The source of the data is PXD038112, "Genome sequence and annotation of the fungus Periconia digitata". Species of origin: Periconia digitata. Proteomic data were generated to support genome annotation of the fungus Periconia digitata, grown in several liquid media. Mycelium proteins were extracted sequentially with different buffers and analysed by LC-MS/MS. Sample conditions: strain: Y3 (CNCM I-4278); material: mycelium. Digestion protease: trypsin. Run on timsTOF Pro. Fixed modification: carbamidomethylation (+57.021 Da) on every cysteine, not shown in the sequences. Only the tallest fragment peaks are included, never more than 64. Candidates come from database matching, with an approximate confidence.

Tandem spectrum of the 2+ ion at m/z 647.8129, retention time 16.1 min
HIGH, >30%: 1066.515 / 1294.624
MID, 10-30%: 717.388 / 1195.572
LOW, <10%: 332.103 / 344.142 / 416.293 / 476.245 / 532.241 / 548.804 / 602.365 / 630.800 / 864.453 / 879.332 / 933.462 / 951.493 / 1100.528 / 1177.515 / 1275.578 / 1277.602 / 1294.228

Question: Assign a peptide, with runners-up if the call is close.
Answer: {"VEDSFDADLKR": 0.99}

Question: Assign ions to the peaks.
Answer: 1294.624 is p; 1066.515 is y9; 1195.572 is y10; 717.388 is y6; 864.453 is y7; 951.493 is y8; 602.365 is y5; 344.142 is b3; 416.293 is y3; 933.462 is y8-H2O; 879.332 is b8; 476.245 is y8^2

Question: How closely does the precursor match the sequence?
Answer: Theoretical m/z = 647.8173, thus error = -6.8 ppm.